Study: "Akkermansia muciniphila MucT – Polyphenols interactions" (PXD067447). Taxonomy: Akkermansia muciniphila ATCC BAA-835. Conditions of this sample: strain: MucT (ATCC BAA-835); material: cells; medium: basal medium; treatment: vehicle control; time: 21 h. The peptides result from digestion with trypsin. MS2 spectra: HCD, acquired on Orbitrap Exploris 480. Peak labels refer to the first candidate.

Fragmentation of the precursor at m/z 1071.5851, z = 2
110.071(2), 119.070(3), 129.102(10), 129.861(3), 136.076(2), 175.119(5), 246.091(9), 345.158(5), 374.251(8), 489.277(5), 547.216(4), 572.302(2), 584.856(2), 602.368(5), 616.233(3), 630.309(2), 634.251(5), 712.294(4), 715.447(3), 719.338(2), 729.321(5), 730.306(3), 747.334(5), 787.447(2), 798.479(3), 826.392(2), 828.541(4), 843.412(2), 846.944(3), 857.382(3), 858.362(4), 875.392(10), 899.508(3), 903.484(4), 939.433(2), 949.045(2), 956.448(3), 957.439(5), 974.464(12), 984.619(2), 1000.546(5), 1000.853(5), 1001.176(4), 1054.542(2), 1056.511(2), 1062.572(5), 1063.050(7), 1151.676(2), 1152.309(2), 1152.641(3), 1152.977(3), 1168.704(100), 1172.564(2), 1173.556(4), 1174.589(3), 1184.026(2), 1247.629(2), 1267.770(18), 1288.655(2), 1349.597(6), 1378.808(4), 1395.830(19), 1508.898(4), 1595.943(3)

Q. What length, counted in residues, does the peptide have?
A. The peptide is 20 residues long.

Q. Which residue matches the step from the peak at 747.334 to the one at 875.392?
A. The residue matching the gap of 128.058 is glutamine (Q), residue mass 128.059.

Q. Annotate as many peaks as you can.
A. {"y1": 175.119, "y3": 374.251, "y4": 489.277, "y5": 602.368, "y6": 715.447, "y9": 984.619, "y11": 1168.704, "y11^2": 584.856, "y12": 1267.770, "y13": 1395.830, "y15": 1595.943, "y15^2": 798.479, "y17^2": 899.508, "y18^2": 949.045, "b2": 246.091, "b3": 345.158, "b5": 547.216, "b6": 634.251, "b7": 747.334, "b8": 875.392, "b9": 974.464, "y11-NH3": 1151.676, "y13-NH3": 1378.808, "b6-H2O": 616.233, "b7-H2O": 729.321, "b7-NH3": 730.306, "b8-H2O": 857.382, "b8-NH3": 858.362, "b9-H2O": 956.448, "b9-NH3": 957.439, "a7": 719.338, "parent-H2O^2": 1062.572}

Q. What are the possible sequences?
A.
1) MNVSDSIQVPSGVLLIDKAR, probability 0.99